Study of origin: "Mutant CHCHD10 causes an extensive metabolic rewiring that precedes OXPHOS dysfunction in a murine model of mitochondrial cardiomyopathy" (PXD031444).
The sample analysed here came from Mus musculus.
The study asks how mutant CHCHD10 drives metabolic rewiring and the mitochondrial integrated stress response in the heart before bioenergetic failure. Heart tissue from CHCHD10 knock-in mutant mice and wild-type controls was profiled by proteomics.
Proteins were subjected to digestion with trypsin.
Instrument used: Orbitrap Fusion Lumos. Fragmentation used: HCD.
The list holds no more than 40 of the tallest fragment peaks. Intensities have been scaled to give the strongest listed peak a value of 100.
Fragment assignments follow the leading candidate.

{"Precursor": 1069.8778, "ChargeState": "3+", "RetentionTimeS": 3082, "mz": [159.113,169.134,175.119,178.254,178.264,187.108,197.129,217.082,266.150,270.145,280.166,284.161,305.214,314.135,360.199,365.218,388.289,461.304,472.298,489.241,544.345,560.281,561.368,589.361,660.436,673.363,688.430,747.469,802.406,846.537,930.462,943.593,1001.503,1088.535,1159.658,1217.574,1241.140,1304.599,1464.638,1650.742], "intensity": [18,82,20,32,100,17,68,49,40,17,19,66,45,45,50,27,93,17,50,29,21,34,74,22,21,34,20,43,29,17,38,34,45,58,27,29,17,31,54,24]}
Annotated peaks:
m/z 175.12: y1 +R
m/z 360.20: y3 +GQ
m/z 489.24: y4 +E
m/z 560.28: y5 +A
m/z 673.36: y6 +L
m/z 802.41: y7 +E
m/z 930.46: y8 +Q
m/z 1001.50: y9 +A
m/z 1088.54: y10 +S
m/z 1217.57: y11 +E
m/z 1304.60: y12 +S
m/z 1464.64: y13 +C(cam)
m/z 1650.74: y15 +SV
m/z 1241.14: y20++
m/z 217.08: b2 +SE
m/z 314.14: b3 +P
m/z 1159.66: b8
m/z 266.15: int PVS-H2O
m/z 284.16: int PVS
m/z 660.44: int VQK(tmtpro)
m/z 747.47: int SVQK(tmtpro)
m/z 943.59: int PVSVQK(tmtpro)
m/z 305.21: whole tag
Rank 1: SEPVSVQK(tmtpro)PTVTSVC(cam)SESAQELAEGQR
Confidence in the match: confident
PTMs: a TMTpro tag on K8 and carbamidomethylation on C15; Molecular formula: C127[13C]7H224N36[15N]2O50S; Monoisotopic mass: 3206.6050 Da; Explained intensity: 55%; Backbone bonds with an ion: 17 of 26; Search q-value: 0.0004; Precursor neutral mass: 3206.612 Da; Stretches of unproven order: S1-E2, V4-Q7, P9-T12, S13-V14, G25-Q26